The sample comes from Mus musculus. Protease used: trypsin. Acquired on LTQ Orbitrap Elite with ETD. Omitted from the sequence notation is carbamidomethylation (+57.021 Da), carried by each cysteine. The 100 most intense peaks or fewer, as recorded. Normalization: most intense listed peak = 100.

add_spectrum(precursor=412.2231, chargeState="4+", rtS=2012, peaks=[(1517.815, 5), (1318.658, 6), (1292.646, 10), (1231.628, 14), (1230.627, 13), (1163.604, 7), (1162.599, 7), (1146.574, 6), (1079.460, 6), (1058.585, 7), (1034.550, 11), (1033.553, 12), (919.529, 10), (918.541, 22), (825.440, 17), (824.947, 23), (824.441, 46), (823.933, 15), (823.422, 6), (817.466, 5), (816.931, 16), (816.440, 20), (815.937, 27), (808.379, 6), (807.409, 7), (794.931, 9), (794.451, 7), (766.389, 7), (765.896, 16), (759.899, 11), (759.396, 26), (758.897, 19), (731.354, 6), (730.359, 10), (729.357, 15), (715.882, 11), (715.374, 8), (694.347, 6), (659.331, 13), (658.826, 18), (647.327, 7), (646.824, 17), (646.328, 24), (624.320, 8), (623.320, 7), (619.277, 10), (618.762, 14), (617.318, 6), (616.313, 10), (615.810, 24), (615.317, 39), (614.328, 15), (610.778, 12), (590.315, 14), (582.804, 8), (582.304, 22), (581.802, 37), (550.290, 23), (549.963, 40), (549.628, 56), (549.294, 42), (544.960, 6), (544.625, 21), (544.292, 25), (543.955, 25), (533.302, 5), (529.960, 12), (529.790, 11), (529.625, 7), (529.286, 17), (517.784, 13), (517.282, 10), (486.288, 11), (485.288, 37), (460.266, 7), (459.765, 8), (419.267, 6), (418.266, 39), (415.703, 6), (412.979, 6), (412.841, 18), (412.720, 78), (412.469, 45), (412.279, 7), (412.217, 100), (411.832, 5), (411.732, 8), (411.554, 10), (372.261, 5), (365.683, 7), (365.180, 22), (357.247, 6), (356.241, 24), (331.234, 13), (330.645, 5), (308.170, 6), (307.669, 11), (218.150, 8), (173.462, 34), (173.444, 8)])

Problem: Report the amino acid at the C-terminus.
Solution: Lysine, i.e. K.

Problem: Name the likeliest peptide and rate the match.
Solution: VTISDGKVTDEEKPK, 0.99

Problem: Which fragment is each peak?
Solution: 372.261 is y3 +KPK; 356.241 is z3 +KPK; 485.288 is z4 +E; 614.328 is z5 +E; 307.669 is z5²⁺; 729.357 is z6 +D; 365.180 is z6²⁺; 415.703 is z7²⁺ +T; 529.286 is z9²⁺ +KV; 615.317 is z11²⁺ +DG; 658.826 is z12²⁺ +S; 715.374 is z13²⁺ +I; 765.896 is z14²⁺ +T; 218.150 is c2 +VT; 331.234 is c3 +I; 418.266 is c4 +S; 590.315 is c6 +DG; 918.541 is c9 +KVT; 459.765 is c9²⁺; 1033.553 is c10 +D; 517.282 is c10²⁺; 1162.599 is c11 +E; 581.802 is c11²⁺; 646.328 is c12²⁺ +E; 758.897 is c14²⁺ +KP; 357.247 is z3+H; 730.359 is z6+H; 1230.627 is z11+H; 549.294 is precursor³⁺; 308.170 is z5²⁺ M+1; 365.683 is z6²⁺ M+1; 419.267 is c4 M+1; 460.266 is c9²⁺ M+1; 486.288 is z4 M+1; 529.790 is z9²⁺ M+1; 549.628 is precursor³⁺ M+1; 549.963 is precursor³⁺ M+2; 582.304 is c11²⁺ M+1; 582.804 is c11²⁺ M+2; 646.824 is c12²⁺ M+1; 647.327 is c12²⁺ M+2; 659.331 is z12²⁺ M+1; 759.396 is c14²⁺ M+1; 759.899 is c14²⁺ M+2; 1034.550 is c10 M+1; 1163.604 is c11 M+1; 1231.628 is z11+H M+1

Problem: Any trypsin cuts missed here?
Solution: 1 in total, after K7.